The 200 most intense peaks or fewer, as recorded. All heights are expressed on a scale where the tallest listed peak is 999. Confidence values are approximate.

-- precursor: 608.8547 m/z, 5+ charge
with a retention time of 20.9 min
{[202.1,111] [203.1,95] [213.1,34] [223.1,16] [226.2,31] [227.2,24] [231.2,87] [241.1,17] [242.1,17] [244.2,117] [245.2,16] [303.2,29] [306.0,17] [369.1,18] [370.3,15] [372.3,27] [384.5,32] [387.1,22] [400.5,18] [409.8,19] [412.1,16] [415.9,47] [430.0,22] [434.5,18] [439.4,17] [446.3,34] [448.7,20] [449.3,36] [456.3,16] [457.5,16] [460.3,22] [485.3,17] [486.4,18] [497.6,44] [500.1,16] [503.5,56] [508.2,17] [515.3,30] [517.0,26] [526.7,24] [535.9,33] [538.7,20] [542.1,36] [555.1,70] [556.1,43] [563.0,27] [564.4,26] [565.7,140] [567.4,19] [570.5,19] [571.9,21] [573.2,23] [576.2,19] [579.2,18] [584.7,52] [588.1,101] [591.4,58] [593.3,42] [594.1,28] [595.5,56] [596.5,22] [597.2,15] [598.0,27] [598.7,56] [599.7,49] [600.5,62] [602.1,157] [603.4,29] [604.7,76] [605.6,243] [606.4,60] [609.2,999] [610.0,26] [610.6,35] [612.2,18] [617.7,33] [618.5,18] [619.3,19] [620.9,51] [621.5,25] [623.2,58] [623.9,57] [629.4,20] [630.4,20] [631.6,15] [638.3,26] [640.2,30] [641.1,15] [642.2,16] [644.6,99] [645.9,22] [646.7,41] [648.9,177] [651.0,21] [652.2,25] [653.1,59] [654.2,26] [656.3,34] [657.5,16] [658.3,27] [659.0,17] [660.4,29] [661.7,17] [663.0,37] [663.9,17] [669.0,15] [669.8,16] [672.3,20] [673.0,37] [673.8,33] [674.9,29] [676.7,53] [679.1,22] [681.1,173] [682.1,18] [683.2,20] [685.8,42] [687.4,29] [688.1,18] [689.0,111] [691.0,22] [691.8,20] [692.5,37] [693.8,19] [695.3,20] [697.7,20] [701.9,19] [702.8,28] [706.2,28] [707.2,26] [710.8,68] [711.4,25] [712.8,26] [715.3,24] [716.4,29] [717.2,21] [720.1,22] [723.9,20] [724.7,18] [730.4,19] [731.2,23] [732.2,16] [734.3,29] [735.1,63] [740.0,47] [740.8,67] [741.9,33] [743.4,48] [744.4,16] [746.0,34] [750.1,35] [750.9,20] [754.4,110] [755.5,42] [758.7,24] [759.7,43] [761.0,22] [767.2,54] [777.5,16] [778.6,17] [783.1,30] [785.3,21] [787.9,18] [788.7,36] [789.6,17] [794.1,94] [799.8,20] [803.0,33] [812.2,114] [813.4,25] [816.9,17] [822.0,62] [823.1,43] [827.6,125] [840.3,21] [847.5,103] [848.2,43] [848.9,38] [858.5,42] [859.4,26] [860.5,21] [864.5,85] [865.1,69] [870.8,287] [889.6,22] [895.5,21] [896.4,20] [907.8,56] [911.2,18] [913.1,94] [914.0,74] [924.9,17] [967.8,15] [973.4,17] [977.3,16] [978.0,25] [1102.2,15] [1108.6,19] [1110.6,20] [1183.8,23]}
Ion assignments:
- y2, 244.2
- y4, 446.3
- y6, 743.4
- y7, 858.5
- y9, 1108.6
- y12++, 754.4
- y13++, 812.2
- y14++, 847.5
- y14+++, 565.7
- y15++, 913.1
- y20+++, 827.6
- y21+++, 870.8
- b2, 202.1
- b3, 303.2
- b14++, 848.9
- y5-H2O, 588.1
- y19+++ or a7, 794.1
- precursor-H2O^5, 605.6
- y6 iso1, 744.4
- y7 iso1, 859.4
ID: SNTEETC(+57.02)HQEMADYVHHLDHC(+57.02)AMPK - confident
PTMs: carbamidomethylation on C7 and carbamidomethylation on C21
Calculated monoisotopic mass: 3039.2368 Da
Matched intensity: 21%
Backbone bonds with an ion: 14 of 24

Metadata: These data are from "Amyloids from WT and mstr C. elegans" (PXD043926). In terms of species, the sample is from Caenorhabditis elegans. Sample conditions: strain: N2; genotype: wild type; material: whole worms; time: young adult; extract: amyloid enrichment (water-recovered, NaCl-precipitated insoluble fraction). The digesting enzyme was trypsin. These are HCD spectra acquired on Orbitrap Fusion Lumos. Low-resolution MS/MS; allow 0.5 m/z on fragment masses.